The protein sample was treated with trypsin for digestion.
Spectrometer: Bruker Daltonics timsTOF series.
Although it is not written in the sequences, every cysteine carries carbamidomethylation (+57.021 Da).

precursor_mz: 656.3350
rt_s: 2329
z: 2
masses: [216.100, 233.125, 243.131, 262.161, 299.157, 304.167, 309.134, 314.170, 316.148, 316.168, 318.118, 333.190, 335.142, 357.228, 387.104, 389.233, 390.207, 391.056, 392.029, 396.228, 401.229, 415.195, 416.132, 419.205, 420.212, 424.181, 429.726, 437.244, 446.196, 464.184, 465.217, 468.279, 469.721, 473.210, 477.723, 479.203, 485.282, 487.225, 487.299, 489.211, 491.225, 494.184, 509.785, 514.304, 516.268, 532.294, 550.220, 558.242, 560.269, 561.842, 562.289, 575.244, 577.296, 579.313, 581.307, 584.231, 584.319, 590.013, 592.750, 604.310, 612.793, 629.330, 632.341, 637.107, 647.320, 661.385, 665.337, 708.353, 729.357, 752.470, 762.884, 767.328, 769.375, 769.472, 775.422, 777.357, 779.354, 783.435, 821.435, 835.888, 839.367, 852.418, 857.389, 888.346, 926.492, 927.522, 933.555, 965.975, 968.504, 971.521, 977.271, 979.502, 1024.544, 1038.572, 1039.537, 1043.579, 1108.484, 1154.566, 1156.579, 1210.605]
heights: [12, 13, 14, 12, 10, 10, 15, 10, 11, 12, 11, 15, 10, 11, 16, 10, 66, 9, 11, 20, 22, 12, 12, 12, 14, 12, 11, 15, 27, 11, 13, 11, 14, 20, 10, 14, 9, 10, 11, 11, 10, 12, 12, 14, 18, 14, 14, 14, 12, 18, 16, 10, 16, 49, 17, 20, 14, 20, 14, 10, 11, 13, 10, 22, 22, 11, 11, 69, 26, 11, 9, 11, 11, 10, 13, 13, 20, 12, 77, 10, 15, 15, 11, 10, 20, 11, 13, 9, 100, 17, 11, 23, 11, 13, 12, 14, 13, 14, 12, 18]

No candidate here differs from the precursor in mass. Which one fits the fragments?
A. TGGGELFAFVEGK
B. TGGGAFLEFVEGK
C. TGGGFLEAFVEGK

Answer: B
Per candidate, the matched b and y ions number 6 for A, 11 for B and 7 for C.

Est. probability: 99%
Explained peaks:
216.10 → b3
316.15 → y3-NH3
473.21 → b6-H2O
491.23 → b6
562.29 → y5-NH3
577.30 → y11++
579.31 → y5
604.31 → b7
647.32 → prec-H2O++
708.35 → y6
821.44 → y7
968.50 → y8
979.50 → b10
1039.54 → y9
1210.61 → y12